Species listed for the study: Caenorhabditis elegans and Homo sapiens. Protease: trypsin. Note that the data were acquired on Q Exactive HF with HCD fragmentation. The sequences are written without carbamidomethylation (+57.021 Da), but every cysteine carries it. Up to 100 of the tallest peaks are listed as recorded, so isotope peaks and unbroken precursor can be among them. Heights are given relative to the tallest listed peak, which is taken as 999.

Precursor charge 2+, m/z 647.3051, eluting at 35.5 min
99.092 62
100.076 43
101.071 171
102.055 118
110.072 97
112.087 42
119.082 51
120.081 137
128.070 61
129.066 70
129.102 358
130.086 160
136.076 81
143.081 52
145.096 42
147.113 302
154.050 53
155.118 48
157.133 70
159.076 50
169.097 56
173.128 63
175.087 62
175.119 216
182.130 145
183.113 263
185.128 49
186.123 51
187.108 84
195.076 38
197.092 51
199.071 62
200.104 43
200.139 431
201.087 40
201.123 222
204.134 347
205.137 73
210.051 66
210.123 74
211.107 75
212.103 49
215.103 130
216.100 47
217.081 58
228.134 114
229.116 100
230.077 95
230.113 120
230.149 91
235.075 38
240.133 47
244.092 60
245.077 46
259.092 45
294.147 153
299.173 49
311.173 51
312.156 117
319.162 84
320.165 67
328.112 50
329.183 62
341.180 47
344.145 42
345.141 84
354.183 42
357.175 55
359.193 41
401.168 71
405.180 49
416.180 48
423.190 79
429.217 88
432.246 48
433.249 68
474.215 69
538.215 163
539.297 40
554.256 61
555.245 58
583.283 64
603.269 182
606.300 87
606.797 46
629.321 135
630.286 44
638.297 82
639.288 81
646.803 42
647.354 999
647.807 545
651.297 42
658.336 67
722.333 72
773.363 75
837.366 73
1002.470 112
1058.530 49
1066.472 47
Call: QVTQDAIDEM(ox)K (confidence 0.99)
Theoretical neutral mass: 1292.5918 Da | Intensity explained: 35% | Bond coverage: 10 of 10 | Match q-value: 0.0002 | From protein: Adenylosuccinate lyase (adsl-1, Q21774) | Protein positions: 52-62 | Species: Caenorhabditis elegans | Order not shown by the fragments: none
Interpreted peaks: 147.113 y1, 294.147 y2, 423.190 y3, 538.215 y4, 651.297 y5, 722.333 y6, 837.366 y7, 1066.472 y9, 583.283 y10^2, 228.134 b2, 329.183 b3, 129.102 y1-H2O, 130.086 y1-NH3, 230.149 y2-CH4SO, 359.193 y3-CH4SO, 405.180 y3-H2O, 658.336 y6-CH4SO, 773.363 y7-CH4SO, 474.215 y8-H2O^2, 1002.470 y9-CH4SO, 210.123 b2-H2O, 211.107 b2-NH3, 311.173 b3-H2O, 312.156 b3-NH3, 554.256 b5-H2O, 555.245 b5-NH3, 101.071 a1, 200.139 a2, 638.297 p-H2O^2, 345.141 int TQD, 416.180 int TQDA, 102.055 immonium E